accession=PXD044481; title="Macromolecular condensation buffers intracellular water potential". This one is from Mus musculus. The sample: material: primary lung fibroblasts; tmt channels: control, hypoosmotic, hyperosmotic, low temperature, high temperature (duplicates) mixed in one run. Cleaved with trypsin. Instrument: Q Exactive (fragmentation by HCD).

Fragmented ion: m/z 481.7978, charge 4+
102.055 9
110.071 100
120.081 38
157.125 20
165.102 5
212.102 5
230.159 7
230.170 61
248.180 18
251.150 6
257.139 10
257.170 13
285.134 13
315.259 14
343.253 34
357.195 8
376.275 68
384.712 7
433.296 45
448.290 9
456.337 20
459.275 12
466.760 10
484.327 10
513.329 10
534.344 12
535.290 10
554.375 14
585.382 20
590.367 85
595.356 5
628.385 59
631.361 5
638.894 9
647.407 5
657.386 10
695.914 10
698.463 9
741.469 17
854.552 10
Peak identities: 102.055: Imm-E; 212.102: int. PN; 230.170: whole tag; 315.259: a1+; 343.253: b1+; 376.275: y1+; 433.296: y2+; 456.337: b2+; 484.327: b6++; 534.344: y3+; 585.382: b3+; 590.367: b8++; 631.361: y4-NH3+; 638.894: b9++; 695.914: b10++; 698.463: b4+
Possible peptides:
#1 (+229.16)-ILELLRPDPNTGK(+229.16) (fairly confident, 90%)
Molecular formula: C81[13C]8H152N20[15N]2O24; Intensity explained: 50%; Backbone bonds with an ion: 10 of 12; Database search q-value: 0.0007; Protein's organism: Mus musculus; Measured neutral mass: 1923.162 Da; Order taken from the database: L5-R6, P7-D8